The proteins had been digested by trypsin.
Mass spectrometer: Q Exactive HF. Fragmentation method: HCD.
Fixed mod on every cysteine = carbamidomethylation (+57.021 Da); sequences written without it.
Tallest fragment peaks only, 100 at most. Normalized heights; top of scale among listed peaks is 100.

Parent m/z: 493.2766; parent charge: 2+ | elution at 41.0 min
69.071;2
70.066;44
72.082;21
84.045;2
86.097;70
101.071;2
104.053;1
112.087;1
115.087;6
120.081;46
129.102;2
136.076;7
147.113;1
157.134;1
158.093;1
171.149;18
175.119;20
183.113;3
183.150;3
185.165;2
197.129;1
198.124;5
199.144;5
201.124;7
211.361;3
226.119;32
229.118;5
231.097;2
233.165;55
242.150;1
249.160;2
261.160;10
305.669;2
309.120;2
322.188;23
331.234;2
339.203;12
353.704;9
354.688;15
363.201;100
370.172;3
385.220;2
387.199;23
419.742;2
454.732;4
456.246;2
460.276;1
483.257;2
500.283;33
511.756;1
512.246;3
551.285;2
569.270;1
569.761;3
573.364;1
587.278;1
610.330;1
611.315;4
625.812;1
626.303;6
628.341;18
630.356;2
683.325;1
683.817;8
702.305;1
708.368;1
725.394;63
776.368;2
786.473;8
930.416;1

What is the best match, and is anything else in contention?
#1 FLPQLPDR (high)

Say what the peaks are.
363.201 -> y6 2+, 86.097 -> immonium L/I, 725.394 -> y6, 233.165 -> a2, 120.081 -> immonium F, 70.066 -> immonium P, 500.283 -> y4, 226.119 -> internal PQ, 387.199 -> y3, 175.119 -> y1, 628.341 -> y5, 354.688 -> y6-NH3 2+, 339.203 -> internal LPQ, 261.160 -> b2, 198.124 -> internal PQ-CO, 611.315 -> y5-NH3, 370.172 -> y3-NH3, 305.669 -> y5-H2O 2+, 101.071 -> immonium Q, 419.742 -> y7 2+, 551.285 -> internal PQLPD, 84.045 -> immonium Q-NH3, 483.257 -> y4-NH3, 112.087 -> immonium R-NH3, 158.093 -> y1-NH3, 708.368 -> y6-NH3, 610.330 -> y5-H2O, 242.150 -> internal QL

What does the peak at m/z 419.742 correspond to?
mz=419.742; ion=y7 2+; description=the last 7 residues (LPQLPDR), charge 2+

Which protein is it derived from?
Anhydro-N-acetylmuramic acid kinase (anmK, P74706), residues 297 to 304.

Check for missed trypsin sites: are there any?
Count: 0.